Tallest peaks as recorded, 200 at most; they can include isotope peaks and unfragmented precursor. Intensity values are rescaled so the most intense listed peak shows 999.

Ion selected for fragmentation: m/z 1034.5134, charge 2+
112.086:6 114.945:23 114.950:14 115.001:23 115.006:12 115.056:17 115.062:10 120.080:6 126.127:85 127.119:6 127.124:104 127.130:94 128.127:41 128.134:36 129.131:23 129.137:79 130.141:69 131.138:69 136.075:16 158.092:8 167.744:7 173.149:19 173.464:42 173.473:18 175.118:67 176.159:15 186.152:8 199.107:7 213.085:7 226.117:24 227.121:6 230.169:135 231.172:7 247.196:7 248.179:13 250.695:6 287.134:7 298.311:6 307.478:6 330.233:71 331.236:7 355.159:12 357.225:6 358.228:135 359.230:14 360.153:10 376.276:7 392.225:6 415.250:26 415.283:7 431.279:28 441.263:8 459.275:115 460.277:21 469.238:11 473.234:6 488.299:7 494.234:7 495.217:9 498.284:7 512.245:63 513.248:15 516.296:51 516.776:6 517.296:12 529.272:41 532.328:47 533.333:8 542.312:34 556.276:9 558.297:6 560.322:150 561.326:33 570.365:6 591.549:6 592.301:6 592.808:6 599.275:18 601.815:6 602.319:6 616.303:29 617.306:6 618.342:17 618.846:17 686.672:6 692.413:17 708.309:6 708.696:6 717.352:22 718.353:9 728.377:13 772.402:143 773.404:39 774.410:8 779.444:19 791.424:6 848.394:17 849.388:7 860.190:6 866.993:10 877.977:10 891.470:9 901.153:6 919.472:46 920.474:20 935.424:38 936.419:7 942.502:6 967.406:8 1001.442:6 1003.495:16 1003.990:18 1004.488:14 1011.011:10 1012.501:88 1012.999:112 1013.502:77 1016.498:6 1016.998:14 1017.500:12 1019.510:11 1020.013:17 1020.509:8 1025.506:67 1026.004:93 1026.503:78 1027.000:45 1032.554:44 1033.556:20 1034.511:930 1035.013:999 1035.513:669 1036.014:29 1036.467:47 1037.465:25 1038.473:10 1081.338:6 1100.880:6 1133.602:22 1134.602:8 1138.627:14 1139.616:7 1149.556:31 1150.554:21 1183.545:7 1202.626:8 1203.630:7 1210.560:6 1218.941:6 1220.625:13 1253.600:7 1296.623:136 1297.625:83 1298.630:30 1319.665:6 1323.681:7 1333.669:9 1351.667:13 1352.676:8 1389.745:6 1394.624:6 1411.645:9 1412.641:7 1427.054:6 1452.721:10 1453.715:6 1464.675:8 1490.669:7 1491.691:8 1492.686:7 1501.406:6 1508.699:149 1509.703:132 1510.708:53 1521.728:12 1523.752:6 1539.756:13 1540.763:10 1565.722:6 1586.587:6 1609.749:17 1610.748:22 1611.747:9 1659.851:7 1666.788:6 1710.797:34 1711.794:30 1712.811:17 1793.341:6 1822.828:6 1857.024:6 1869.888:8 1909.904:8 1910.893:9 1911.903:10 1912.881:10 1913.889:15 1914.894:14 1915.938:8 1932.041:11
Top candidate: [+229.1629]-QTTPDFLTSMTSPQER 0.99
Modified residues: a TMT 6/10/11-plex tag on the N-terminus; Elemental formula: C85[13C]4H143N22[15N]O31S; Monoisotopic mass: 2067.0146 Da; Precursor mass error: -1.1 ppm; Bonds covered: 13 of 15; Protein match: Putative ATP-binding cassette (ABC) transporter protein (CTHT_0046530, G0S9N5); Protein's organism: Chaetomium thermophilum; Measured neutral mass: 2067.012 Da; Order not fixed by the main ion series: P13-E15
Interpreted peaks: 112.086: imm(R-NH3); 120.080: imm(F); 126.127: reporter; 127.119: reporter; 127.124: reporter; 127.130: reporter; 128.127: reporter; 128.134: reporter; 129.131: reporter; 129.137: reporter; 130.141: reporter; 131.138: reporter; 158.092: y1-NH3; 175.118: y1; 199.107: int. TP; 213.085: int. PD; 226.117: int. PQ; 227.121: int. PQ iso1; 230.169: cleaved tag; 231.172: cleaved tag iso1; 287.134: y2-NH3; 330.233: a1; 331.236: a1 iso1; 355.159: int. PQE; 358.228: b1; 359.230: b1 iso1; 360.153: int. PDF; 431.279: a2; 441.263: b2-H2O; 459.275: b2; 460.277: b2 iso1; 512.245: y4-NH3; 513.248: y4-NH3 iso1; 529.272: y4; 532.328: a3; 533.333: a3 iso1; 542.312: b3-H2O; 560.322: b3; 561.326: b3 iso1; 599.275: y5-NH3; 616.303: y5; 617.306: y5 iso1; 717.352: y6; 718.353: y6 iso1; 772.402: b5; 773.404: b5 iso1; 774.410: b5 iso2; 848.394: y7; 891.470: a6; 919.472: b6; 920.474: b6 iso1; 935.424: y8; 936.419: y8 iso1; 1025.506: prec-H2O++; 1026.004: prec-NH3++; 1026.503: prec-NH3++ iso1; 1027.000: prec-NH3++ iso2; 1032.554: b7; 1033.556: b7 iso1; 1034.511: prec++; 1035.013: prec++ iso1; 1035.513: prec++ iso2; 1036.014: prec++ iso3; 1036.467: y9; 1037.465: y9 iso1; 1038.473: y9 iso2; 1133.602: b8; 1134.602: b8 iso1; 1149.556: y10; 1150.554: y10 iso1; 1202.626: b9-H2O; 1203.630: b9-H2O iso1; 1220.625: b9; 1296.623: y11; 1297.625: y11 iso1; 1298.630: y11 iso2; 1323.681: a10; 1333.669: b10-H2O; 1351.667: b10; 1352.676: b10 iso1; 1394.624: y12-NH3; 1411.645: y12; 1412.641: y12 iso1; 1452.721: b11; 1453.715: b11 iso1; 1508.699: y13; 1509.703: y13 iso1; 1510.708: y13 iso2; 1539.756: b12; 1540.763: b12 iso1; 1609.749: y14; 1610.748: y14 iso1; 1611.747: y14 iso2; 1710.797: y15; 1711.794: y15 iso1; 1712.811: y15 iso2

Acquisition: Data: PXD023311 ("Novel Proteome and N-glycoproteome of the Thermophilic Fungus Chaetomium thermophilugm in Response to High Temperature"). The sample derives from Thermochaetoides thermophila. The digesting enzyme was trypsin. How were the spectra acquired? On Q Exactive Plus, using HCD.